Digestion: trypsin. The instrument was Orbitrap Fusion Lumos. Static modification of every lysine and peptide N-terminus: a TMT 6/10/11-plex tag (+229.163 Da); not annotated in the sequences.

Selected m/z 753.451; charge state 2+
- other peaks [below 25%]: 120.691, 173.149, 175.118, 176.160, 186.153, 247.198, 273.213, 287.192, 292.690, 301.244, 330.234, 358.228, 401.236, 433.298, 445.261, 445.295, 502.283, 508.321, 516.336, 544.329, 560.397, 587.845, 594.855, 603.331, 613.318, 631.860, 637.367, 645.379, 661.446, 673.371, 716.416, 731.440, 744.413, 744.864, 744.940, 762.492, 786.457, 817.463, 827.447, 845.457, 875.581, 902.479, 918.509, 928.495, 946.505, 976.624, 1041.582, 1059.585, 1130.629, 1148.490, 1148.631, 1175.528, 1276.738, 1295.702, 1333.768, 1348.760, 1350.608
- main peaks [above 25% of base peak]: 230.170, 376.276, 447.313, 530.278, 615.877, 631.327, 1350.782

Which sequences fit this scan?
GNETITTLAK (prob. 99%)

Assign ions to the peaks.
376.276: y1, 447.313: y2, 560.397: y3, 661.446: y4, 762.492: y5, 875.581: y6, 976.624: y7, 287.192: b1, 401.236: b2, 530.278: b3, 631.327: b4, 744.413: b5, 845.457: b6, 946.505: b7, 1059.585: b8, 1130.629: b9, 544.329: y8-18^2, 613.318: b4-18, 827.447: b6-18, 928.495: b7-18, 1041.582: b8-18, 502.283: a3, 603.331: a4, 716.416: a5, 817.463: a6, 918.509: a7, 744.940: precursor-17^2, 230.170: cleaved tag

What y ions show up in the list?
y1, y2, y3, y4, y5, y6 and y7.

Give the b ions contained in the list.
b1, b2, b3, b4, b5, b6, b7, b8 and b9.